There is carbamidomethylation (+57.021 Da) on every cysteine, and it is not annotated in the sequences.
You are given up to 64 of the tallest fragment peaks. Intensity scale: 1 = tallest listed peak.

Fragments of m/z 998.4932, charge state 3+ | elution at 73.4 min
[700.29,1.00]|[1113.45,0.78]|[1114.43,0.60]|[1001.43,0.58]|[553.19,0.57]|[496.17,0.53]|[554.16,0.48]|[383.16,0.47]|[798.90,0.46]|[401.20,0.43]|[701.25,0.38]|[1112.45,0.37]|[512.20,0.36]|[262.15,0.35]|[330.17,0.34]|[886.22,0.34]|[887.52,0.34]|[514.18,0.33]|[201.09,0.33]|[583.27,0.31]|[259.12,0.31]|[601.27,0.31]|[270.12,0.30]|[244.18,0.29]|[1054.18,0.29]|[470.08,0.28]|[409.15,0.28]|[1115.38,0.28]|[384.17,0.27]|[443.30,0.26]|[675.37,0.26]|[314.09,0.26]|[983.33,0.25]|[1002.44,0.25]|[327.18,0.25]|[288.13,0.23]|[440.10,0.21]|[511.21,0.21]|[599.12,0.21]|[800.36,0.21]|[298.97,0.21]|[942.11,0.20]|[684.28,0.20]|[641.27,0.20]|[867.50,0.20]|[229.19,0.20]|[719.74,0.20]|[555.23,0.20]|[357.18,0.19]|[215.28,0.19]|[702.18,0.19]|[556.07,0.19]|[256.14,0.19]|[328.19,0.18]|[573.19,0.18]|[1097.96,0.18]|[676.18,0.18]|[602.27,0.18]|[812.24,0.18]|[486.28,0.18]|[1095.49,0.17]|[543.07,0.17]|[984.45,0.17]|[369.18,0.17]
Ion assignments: 262.15 (y2); 270.12 (b2-H2O); 288.13 (b2); 383.16 (b3-H2O); 401.20 (b3); 409.15 (y3); 486.28 (a4); 496.17 (y4); 514.18 (b4); 553.19 (y5); 583.27 (b5-H2O); 601.27 (b5); 675.37 (b14-H2O²⁺); 684.28 (b14²⁺); 700.29 (y6); 701.25 (y6 M+1); 719.74 (b15²⁺); 812.24 (b7 or b17²⁺); 867.50 (b18-H2O²⁺); 886.22 (y8); 983.33 (b10 or y9-NH3); 1095.49 (b11-NH3 or y10-H2O); 1097.96 (b22²⁺); 1112.45 (b11); 1113.45 (y10); 1114.43 (y10 M+1)
Candidate: WTLLSPNGGGEPTGALAEEINSVFGSFDK (prob. 99%)
Modifications: none
Chemical formula: C134H201N33O45
Precursor error: +4.1 ppm
Backbone bonds with an ion: 15 of 28
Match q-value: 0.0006
Protein: Superoxide dismutase [Mn] (sodA, P54375)
Protein's organism: Bacillus subtilis

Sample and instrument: Sample: Bacillus subtilis subsp. subtilis NCIB 3610 = ATCC 6051 = DSM 10. Conditions of this sample: strain: NCIB 3610; material: pellicle biofilm cells; time: 28 h. enzyme=trypsin. The fragments were produced by HCD. Fragments were measured at unit resolution, so match them within 0.5 m/z.